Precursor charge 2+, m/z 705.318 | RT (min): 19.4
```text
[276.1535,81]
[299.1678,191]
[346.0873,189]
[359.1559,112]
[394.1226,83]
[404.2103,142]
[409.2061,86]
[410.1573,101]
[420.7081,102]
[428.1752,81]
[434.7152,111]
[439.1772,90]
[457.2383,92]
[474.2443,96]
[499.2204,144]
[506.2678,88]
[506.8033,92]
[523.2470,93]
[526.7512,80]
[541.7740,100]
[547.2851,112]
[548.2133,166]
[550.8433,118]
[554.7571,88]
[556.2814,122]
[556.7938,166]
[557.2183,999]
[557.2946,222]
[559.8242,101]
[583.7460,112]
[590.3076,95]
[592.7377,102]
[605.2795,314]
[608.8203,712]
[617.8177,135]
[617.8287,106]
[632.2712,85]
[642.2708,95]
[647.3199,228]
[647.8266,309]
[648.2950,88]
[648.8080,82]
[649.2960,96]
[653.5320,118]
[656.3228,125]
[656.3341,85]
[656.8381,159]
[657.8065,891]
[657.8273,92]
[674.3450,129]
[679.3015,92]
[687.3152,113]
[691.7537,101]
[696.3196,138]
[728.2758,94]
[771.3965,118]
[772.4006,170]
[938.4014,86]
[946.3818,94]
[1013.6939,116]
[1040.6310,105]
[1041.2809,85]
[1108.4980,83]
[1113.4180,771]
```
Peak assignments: 605.28 (y11++); 404.21 (y3+); 696.32 (p-H2O++); 674.35 (y6+); 556.28 (y11-H3PO4++); 771.40 (y7+); 359.16 (b4+); 420.71 (y8-H3PO4++); 457.24 (y4-H2O+); 554.76 (y10++); 938.40 (y8+); 656.33 (p-H3PO4++); 1108.50 (y10+); 276.15 (y2+)
Assignment: EATGLS(ph)PQAAQEK
Confidence: 0.99
Runners-up: none in contention
Modifications: phosphorylation on S6; Matched intensity: 16%; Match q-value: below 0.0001; Source protein: Zinc finger protein with KRAB and SCAN domains 1 (ZKSCAN1, P17029); Residues: 8-20; Precursor neutral mass: 1408.621 Da; Stretches of unproven order: E1-A2, Q8-A10, E12-K13

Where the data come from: Organism(s): Homo sapiens. Conditions of this sample: strain: HEK293T; material: cell lysate; extract: TiO2 phosphopeptide enrichment. The protease here was trypsin.